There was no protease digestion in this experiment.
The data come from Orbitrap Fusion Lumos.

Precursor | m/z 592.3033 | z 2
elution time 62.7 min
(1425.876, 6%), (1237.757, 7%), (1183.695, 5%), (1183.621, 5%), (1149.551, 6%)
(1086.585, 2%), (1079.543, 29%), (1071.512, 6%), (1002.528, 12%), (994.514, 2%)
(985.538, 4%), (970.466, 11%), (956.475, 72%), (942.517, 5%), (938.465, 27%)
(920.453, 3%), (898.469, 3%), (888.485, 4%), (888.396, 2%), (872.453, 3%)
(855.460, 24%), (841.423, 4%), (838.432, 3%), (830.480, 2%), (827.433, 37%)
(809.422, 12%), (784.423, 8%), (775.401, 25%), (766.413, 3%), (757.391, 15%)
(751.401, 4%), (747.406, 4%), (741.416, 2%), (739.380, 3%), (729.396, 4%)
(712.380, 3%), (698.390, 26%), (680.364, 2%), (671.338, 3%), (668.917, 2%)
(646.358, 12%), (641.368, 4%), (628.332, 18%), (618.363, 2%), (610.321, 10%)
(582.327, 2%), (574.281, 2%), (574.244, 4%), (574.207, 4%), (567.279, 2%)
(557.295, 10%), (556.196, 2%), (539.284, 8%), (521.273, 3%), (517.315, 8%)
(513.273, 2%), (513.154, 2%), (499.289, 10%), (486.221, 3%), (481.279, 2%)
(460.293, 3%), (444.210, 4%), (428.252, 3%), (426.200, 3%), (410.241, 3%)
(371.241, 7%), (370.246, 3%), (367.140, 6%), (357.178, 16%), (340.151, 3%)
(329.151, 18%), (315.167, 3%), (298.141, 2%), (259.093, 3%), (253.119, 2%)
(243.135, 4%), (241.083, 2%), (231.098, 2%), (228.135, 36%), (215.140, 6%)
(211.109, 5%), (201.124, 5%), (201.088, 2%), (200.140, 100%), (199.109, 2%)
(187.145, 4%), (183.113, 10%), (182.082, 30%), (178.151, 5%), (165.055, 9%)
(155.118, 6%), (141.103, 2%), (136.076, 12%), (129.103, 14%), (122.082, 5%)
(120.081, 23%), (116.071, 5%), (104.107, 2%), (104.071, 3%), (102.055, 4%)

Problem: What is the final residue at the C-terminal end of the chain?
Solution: Tyrosine (Y)

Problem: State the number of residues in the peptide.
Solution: It contains 10 residues.

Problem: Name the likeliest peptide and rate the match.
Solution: NLEEGKLAFY
Confidence: 99%

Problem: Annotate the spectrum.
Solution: 182.08 (y1) | 329.15 (y2) | 513.27 (y4) | 641.37 (y5) | 698.39 (y6) | 827.43 (y7) | 956.48 (y8) | 228.14 (b2) | 357.18 (b3) | 486.22 (b4) | 671.34 (b6) | 784.42 (b7) | 855.46 (b8) | 1002.53 (b9) | 809.42 (y7-H2O) | 938.47 (y8-H2O) | 211.11 (b2-NH3) | 340.15 (b3-NH3) | 766.41 (b7-H2O) | 838.43 (b8-NH3) | 200.14 (a2) | 231.10 (int. EE-CO) | 241.08 (int. EE-H2O) | 243.14 (int. LE) | 259.09 (int. EE) | 315.17 (int. EGK) | 370.25 (int. GKLA) | 428.25 (int. EGKL) | 444.21 (int. EEGK) | 460.29 (int. KLAF) | 102.06 (immonium E) | 120.08 (immonium F) | 136.08 (immonium Y)
Likely also present: LTEEFRLNY (2+), giving 215.14 (b2) | 712.38 (y5) | 841.42 (y6) | 970.47 (y7) | 1071.51 (y8)